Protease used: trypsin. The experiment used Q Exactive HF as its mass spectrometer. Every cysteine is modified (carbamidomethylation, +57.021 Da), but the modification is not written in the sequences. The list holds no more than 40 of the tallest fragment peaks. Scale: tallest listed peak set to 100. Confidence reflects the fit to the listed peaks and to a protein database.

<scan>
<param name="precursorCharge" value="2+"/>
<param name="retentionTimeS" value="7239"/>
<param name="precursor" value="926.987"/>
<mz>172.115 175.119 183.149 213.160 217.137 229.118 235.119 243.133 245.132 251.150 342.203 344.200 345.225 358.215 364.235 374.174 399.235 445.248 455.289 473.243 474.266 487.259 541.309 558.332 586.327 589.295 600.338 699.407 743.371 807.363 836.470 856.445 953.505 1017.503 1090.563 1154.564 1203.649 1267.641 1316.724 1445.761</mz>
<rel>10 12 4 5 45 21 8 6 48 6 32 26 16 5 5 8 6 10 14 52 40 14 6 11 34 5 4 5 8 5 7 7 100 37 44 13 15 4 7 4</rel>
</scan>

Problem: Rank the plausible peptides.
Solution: MIVELIHPIAM[+15.9949]DEGLR
Chance of being right: 99%

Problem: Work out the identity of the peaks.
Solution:
953.505  y9-CH4SO
473.243  b4
245.132  b2
217.137  a2
1090.563  y10-CH4SO
474.266  y4
1017.503  y9
586.327  b5
342.203  internal IVE
344.200  b3
229.118  internal VE
345.225  y3
1203.649  y11-CH4SO
455.289  internal IVEL
1154.564  y10
175.119  y1
558.332  a5
445.248  a4
743.371  y7-CH4SO
235.119  internal HP
1316.724  y12-CH4SO
836.470  b7
251.150  internal IH
243.133  internal EL
364.235  internal LIH
699.407  b6
213.160  internal IV
807.363  y7
589.295  y5
1267.641  y11

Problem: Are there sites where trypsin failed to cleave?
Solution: None present.

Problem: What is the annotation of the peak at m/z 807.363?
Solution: That's y7 at m/z 807.363, in other words the last 7 residues (AMDEGLR), charge 1+.

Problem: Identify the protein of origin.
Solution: Elongation factor Tu (tufB, B4F1I0, Proteus mirabilis), residues 359 to 374.